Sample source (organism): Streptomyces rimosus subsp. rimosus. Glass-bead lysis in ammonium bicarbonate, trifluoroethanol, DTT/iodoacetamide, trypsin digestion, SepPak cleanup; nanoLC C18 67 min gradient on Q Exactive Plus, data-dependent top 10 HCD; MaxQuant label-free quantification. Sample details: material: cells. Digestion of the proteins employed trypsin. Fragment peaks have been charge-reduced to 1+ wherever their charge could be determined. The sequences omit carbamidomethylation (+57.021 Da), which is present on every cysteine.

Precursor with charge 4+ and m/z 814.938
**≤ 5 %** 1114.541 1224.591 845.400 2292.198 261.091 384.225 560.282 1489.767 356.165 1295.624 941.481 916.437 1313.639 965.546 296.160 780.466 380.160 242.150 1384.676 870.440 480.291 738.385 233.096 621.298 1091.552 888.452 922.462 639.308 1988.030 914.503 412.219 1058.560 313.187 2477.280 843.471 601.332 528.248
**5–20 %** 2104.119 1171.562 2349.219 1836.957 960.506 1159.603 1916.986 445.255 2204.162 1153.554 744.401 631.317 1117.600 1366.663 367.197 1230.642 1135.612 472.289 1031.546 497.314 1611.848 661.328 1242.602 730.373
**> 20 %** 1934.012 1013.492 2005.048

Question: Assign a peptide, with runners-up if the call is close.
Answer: QLAALPSVQGSTVAPPQPDRDTLAVIADAAQR, probability 99%

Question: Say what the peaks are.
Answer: [(242.15, "b2"), (296.16, "b3-NH3"), (313.19, "b3"), (367.20, "b4-NH3"), (384.23, "b4"), (412.22, "int PSVQ"), (445.26, "y4"), (497.31, "b5"), (560.28, "y5"), (631.32, "y6"), (744.40, "y7"), (780.47, "b8"), (843.47, "y8"), (914.50, "y9"), (965.55, "b10"), (1135.61, "b12-H2O"), (1611.85, "y15"), (1836.96, "y17"), (1916.99, "y18-NH3"), (1934.01, "y18"), (1988.03, "y19-NH3"), (2005.05, "y19"), (2104.12, "y20"), (2292.20, "y22"), (2349.22, "y23"), (2477.28, "y24")]

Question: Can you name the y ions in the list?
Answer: y4, y5, y6, y7, y8, y9, y15, y17, y18, y19, y20, y22, y23 and y24.

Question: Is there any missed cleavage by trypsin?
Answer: The count is 1, after R20.

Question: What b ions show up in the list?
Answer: b2, b3, b4, b5, b8 and b10.

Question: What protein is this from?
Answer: Chaperone protein ClpB (clpB, A0ABY3Z426), residues 67 to 98.